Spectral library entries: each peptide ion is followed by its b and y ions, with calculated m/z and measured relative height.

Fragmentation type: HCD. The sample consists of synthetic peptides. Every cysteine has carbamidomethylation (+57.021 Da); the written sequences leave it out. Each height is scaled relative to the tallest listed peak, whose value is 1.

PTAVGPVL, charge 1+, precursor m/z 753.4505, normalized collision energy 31
199.108  0.20 b2
270.145  1.00 b3
328.223  0.66 y3
369.213  0.86 b4
385.245  0.65 y4
426.235  0.25 b5
484.313  0.32 y5
622.356  0.29 b7

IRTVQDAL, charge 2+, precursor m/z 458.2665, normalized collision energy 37
132.102  0.31 y1
203.139  0.06 y2
270.192  0.07 b2
299.687  0.02 b5++
371.240  0.08 b3
401.725  0.03 y7++
470.309  0.22 b4
598.367  0.13 b5
713.394  1.00 b6
784.431  0.07 b7
802.442  0.01 y7

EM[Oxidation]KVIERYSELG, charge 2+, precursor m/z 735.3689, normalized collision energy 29
189.123  0.16 y2
277.085  0.19 b2
318.166  0.03 y3
405.180  0.07 b3
504.249  0.16 b4
576.790  0.07 b9++
597.330  0.32 y10++
617.333  0.05 b5
641.311  0.21 b10++
670.848  0.18 y11++
697.853  0.17 b11++
724.362  0.18 y6
853.405  0.42 y7
902.476  0.02 b7
966.489  1.00 y8
1065.540  0.67 b8
1152.572  0.04 b9
1193.652  0.38 y10
1281.614  0.07 b10

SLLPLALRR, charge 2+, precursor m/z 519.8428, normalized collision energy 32
175.119  0.28 y1
201.123  0.53 b2
314.207  0.08 b3
331.220  0.02 y2
363.243  1.00 y6++
419.785  0.36 y7++
444.304  0.03 y3
476.327  0.03 y8++
515.341  0.04 y4
628.425  0.04 y5
708.465  0.29 b7
725.478  0.49 y6
838.562  0.03 y7
864.567  0.09 b8

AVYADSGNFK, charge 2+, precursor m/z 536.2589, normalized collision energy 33
147.113  0.27 y1
171.113  0.49 b2
294.181  0.28 y2
334.176  0.18 b3
405.213  0.02 b4
408.224  0.15 y3
451.206  0.05 y8++
465.246  0.21 y4
552.278  0.61 y5
667.305  0.89 y6
738.342  0.90 y7
901.405  1.00 y8

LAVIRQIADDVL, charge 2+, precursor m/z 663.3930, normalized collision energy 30
132.102  0.13 y1
185.128  0.31 b2
231.170  0.17 y2
284.197  0.11 b3
397.766  0.04 b7++
433.285  0.08 b8++
490.798  0.04 b9++
532.261  0.03 y5
548.311  0.37 b10++
553.382  0.07 b5
681.441  0.11 b6
794.525  0.31 b7
865.562  0.15 b8
929.505  0.05 y8
1042.589  0.06 y9
1095.616  1.00 b10
1194.684  0.15 b11

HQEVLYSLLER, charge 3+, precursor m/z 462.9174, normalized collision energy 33
175.119  0.37 y1
209.126  0.01 y3++
247.622  0.02 b4++
265.668  0.02 y4++
266.125  0.30 b2
304.162  0.22 y2
395.167  0.37 b3
417.246  0.77 y3
494.236  0.82 b4
530.330  0.41 y4
561.314  0.01 y9++
607.320  0.68 b5
617.362  1.00 y5
770.383  0.08 b6
780.425  0.43 y6
857.415  0.03 b7
893.509  0.02 y7

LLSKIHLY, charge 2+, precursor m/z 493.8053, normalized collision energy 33
182.081  0.35 y1
227.175  0.30 b2
295.165  0.15 y2
346.726  0.05 b6++
380.721  0.10 y6++
403.268  0.04 b7++
432.224  0.47 y3
437.263  0.18 y7++
442.302  0.04 b4
545.308  0.13 y4
555.386  0.05 b5
673.403  0.06 y5
692.445  0.36 b6
760.435  1.00 y6
873.519  0.26 y7

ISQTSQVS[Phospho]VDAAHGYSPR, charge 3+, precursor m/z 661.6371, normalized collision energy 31
175.119  0.23 y1
201.123  0.34 b2
272.172  0.18 y2
329.182  0.12 b3
358.677  0.29 y6++
359.204  0.32 y3
394.196  0.06 y7++
429.714  0.25 y8++
430.230  0.17 b4
487.228  0.22 y9++
522.267  0.20 y4
579.289  1.00 y5
620.261  0.44 y11++
669.796  0.10 y12++
716.347  0.71 y6
777.341  0.28 y14++
787.385  0.31 y7
827.865  0.50 y15++
858.422  0.43 y8
891.894  0.08 y16++
935.410  0.26 y17++
973.449  0.60 y9
1072.517  0.14 y10
1239.515  0.16 y11

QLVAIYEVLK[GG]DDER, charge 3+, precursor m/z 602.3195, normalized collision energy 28
175.119  0.12 y1
242.150  0.20 b2
304.162  0.44 y2
341.218  0.07 b3
388.680  0.25 y5++
412.255  0.05 b4
419.188  0.12 y3
445.222  0.36 y6++
494.757  0.31 y7++
525.340  0.08 b5
534.215  0.59 y4
559.278  0.07 y8++
640.810  0.85 y9++
688.403  0.04 b6
697.352  0.44 y10++
732.870  0.52 y11++
776.353  1.00 y5
782.404  0.31 y12++
817.445  0.12 b7
838.946  0.05 y13++
889.437  0.87 y6
916.514  0.07 b8
988.506  0.42 y7
1117.548  0.28 y8
1280.612  0.15 y9

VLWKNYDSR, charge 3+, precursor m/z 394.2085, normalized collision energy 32
175.119  0.09 y1
213.160  0.06 b2
262.151  1.00 y2
377.178  0.10 y3
391.693  0.11 y6++
484.733  0.06 y7++
540.241  0.14 y4
654.284  0.65 y5
782.379  0.31 y6
968.458  0.02 y7

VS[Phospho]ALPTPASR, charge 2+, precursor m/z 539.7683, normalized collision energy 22
267.074  0.03 b2
314.674  0.07 y6++
338.111  0.07 b3
371.216  0.01 y7++
430.241  0.07 y4
451.195  0.23 b4
490.234  0.01 y9++
531.289  0.03 y5
628.341  1.00 y6
741.425  0.04 y7
812.462  0.04 y8
979.461  0.01 y9